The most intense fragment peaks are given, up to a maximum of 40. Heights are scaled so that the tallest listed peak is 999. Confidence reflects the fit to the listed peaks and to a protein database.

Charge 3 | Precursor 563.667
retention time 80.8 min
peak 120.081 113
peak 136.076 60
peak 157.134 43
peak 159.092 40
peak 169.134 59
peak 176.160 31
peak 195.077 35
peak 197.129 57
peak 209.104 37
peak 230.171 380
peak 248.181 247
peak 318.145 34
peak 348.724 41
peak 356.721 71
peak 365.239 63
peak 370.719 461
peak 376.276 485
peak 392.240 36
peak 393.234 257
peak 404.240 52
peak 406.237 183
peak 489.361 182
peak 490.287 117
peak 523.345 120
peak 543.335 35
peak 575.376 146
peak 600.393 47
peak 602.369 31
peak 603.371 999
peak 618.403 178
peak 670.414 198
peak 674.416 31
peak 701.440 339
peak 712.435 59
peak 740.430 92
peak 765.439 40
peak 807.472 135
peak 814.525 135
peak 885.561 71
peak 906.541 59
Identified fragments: [(376.276, "y1 +K(tmt)"), (489.361, "y2 +I"), (618.403, "y3 +E"), (765.439, "y4 +M(ox)"), (393.234, "b1 +(tmt)-Y"), (490.287, "b2 +P"), (603.371, "b3 +L"), (740.430, "b4 +H"), (370.719, "b4 2+"), (406.237, "b5 2+ +A"), (600.393, "y3-H2O"), (701.440, "y4-CH4SO"), (814.525, "y5-CH4SO"), (885.561, "y6-CH4SO"), (906.541, "b6-H2O"), (365.239, "a1"), (575.376, "a3"), (712.435, "a4"), (209.104, "int. HA"), (136.076, "imm. Y"), (230.171, "cleaved tag")]
Suggested sequence: (tmt)-YPLHAIM(ox)EIK(tmt)
Certainty: 99%
Not ruled out: none
Modifications: a TMT 6/10/11-plex tag on the N-terminus, oxidation on M7 and a TMT 6/10/11-plex tag on K10; Molecular formula: C73[13C]8H131N15[15N]2O19S; Theoretical neutral mass: 1687.9737 Da; Intensity explained: 76%; Bonds covered: 9 of 9; Source protein: Wolframin (Wfs1, P56695); Organism: Mus musculus; Precursor neutral mass: 1687.979 Da

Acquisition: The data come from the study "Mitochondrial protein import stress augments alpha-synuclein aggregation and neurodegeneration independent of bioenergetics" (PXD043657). Biological source: Mus musculus. Experimental condition: material: spinal cord, Triton X-100 insoluble fraction; extract: 0.5% Triton X-100 insoluble fraction. Proteins were cut into peptides with trypsin. Mass spectrometer: Orbitrap Fusion Lumos.